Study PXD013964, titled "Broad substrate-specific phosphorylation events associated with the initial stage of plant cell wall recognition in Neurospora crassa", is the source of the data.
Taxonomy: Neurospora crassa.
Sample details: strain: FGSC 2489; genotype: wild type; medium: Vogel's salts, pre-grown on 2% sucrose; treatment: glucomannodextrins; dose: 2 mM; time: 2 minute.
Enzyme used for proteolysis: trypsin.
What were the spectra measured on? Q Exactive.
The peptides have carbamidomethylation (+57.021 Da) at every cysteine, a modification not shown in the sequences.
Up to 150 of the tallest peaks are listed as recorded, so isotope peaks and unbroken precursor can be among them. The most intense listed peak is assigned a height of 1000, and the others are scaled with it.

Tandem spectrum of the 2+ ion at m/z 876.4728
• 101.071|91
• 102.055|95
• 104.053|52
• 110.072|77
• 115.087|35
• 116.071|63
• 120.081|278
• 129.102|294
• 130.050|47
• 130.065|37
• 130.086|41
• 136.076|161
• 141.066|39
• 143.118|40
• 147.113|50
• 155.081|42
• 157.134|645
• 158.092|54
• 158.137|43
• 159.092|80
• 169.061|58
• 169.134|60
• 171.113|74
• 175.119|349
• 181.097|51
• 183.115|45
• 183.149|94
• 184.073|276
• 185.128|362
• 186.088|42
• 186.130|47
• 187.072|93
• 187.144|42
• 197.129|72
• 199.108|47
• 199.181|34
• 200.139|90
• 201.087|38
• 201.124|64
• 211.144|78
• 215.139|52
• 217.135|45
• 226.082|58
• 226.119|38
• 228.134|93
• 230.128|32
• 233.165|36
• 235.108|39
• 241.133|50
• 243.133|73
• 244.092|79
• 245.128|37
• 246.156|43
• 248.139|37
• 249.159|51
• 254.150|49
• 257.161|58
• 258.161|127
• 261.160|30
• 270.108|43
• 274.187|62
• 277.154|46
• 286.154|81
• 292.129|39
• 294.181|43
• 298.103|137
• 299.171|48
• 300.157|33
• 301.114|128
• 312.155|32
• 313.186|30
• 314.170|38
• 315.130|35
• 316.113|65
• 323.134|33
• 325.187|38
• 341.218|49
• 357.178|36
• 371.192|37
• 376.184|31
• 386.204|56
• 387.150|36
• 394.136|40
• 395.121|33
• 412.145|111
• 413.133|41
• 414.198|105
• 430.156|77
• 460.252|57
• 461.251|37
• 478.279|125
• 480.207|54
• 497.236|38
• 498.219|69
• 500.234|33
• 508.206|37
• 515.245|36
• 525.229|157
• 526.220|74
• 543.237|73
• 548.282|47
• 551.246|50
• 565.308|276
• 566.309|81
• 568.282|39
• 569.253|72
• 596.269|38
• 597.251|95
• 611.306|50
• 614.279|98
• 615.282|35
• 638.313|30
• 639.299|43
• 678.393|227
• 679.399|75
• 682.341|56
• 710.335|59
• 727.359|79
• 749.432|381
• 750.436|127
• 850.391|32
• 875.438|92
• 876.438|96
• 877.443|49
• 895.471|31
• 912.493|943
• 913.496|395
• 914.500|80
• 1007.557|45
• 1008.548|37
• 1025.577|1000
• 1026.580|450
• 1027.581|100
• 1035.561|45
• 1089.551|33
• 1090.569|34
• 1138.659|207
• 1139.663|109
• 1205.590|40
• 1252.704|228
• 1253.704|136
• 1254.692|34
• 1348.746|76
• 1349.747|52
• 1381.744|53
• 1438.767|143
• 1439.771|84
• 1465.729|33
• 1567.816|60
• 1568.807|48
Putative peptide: AIQ(deam)GENIIYALSGFVR
Certainty: high
Mods: deamidation on Q3
Precursor error: +3.2 ppm
Intensity explained: 66%
Protein match: Small ribosomal subunit protein eS21 (crp-7, O93798)
Position in protein: 45-60
Taxon: Neurospora crassa
Precursor neutral mass: 1750.931 Da
Peak identities: {"102.055": "imm(E)", "120.081": "imm(F)", "136.076": "imm(Y)", "157.134": "a2", "158.092": "y1-NH3", "158.137": "a2 M+1", "175.119": "y1", "185.128": "b2", "186.130": "b2 M+1", "187.072": "internal Q(deam)G", "200.139": "internal NI-CO", "201.124": "internal LS", "215.139": "internal IQ(deam)-CO", "226.082": "internal EN-H2O", "228.134": "internal NI", "235.108": "internal YA", "243.133": "internal IQ(deam)", "244.092": "internal EN", "249.159": "internal IY-CO", "257.161": "y2-NH3", "274.187": "y2", "277.154": "internal IY", "292.129": "internal SGF", "298.103": "internal Q(deam)GE-H2O", "300.157": "internal IQ(deam)G", "301.114": "internal GEN", "314.170": "b3", "316.113": "internal Q(deam)GE", "341.218": "internal NII", "357.178": "internal ENI", "371.192": "b4", "414.198": "internal GENI", "430.156": "internal Q(deam)GEN", "478.279": "y4", "500.234": "b5", "548.282": "y5-NH3", "565.308": "y5", "566.309": "y5 M+1", "596.269": "b6-H2O", "597.251": "b6-NH3", "614.279": "b6", "615.282": "b6 M+1", "678.393": "y6", "679.399": "y6 M+1", "710.335": "b7-NH3", "727.359": "b7", "749.432": "y7", "750.436": "y7 M+1", "895.471": "y8-NH3", "912.493": "y8", "913.496": "y8 M+1", "914.500": "y8 M+2", "1007.557": "y9-H2O", "1008.548": "y9-NH3", "1025.577": "y9", "1026.580": "y9 M+1", "1027.581": "y9 M+2", "1138.659": "y10", "1139.663": "y10 M+1", "1252.704": "y11", "1253.704": "y11 M+1", "1381.744": "y12", "1438.767": "y13", "1439.771": "y13 M+1", "1567.816": "y14", "1568.807": "y14 M+1"}